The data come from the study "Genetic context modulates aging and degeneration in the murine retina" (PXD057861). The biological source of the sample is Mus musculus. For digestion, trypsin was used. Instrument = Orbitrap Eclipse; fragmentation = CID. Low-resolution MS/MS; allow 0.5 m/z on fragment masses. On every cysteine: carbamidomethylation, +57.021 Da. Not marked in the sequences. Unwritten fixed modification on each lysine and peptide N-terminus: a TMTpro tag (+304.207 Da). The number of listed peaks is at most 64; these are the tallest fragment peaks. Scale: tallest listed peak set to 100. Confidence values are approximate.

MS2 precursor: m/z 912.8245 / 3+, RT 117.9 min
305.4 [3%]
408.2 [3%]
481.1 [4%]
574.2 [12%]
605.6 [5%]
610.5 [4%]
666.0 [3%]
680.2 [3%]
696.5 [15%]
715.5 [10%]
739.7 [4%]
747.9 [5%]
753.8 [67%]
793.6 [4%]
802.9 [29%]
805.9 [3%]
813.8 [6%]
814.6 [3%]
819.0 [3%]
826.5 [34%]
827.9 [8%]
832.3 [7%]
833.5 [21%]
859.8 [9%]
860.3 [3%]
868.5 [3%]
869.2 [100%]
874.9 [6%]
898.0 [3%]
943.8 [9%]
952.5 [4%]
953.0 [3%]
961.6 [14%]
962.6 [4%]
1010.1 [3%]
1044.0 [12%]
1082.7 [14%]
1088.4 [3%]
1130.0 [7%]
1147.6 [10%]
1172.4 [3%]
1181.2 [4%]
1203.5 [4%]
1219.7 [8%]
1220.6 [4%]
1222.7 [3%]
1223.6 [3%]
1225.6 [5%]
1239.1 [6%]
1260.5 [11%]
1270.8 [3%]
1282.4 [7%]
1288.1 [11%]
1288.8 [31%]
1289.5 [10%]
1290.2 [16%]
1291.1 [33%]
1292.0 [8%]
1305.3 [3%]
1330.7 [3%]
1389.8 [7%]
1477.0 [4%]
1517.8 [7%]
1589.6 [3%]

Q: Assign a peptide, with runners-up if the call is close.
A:
* AQTLDQWLEQHKGDFAQL (prob. 0.99)

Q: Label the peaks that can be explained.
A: 869.2 -> b(17)^3, 753.8 -> b(14)^3, 826.5 -> b(16)^3, 802.9 -> b(15)^3, 833.5 -> b(5), 696.5 -> b(12)^3, 961.6 -> b(6), 1082.7 -> y(7), 1044.0 -> b(12)^2, 1147.6 -> b(7), 715.5 -> b(13)^3, 943.8 -> y(13)-H2O^2, 1219.7 -> y(8), 827.9 -> b(11)^2, 1130.0 -> b(14)^2, 1389.8 -> b(9), 1517.8 -> b(10), 1239.1 -> b(16)^2, 610.5 -> y(8)^2, 952.5 -> y(13)^2, 962.6 -> b(6) M+1, 1181.2 -> y(17)^2, 1220.6 -> y(8) M+1, 819.0 -> b(11)-H2O^2, 1010.1 -> y(14)^2, 1330.7 -> y(9)-NH3

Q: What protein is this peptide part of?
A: NmrA-like family domain-containing protein 1 (Nmral1, Q8K2T1), residues 292 to 309.

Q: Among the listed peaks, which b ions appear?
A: b5, b6, b7, b9, b10, b11, b12, b13, b14, b15, b16 and b17.

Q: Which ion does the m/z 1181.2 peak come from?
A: The ion at m/z 1181.2 is y(17)^2, corresponding to the last 17 residues (QTLDQWLEQHKGDFAQL), charge 2+.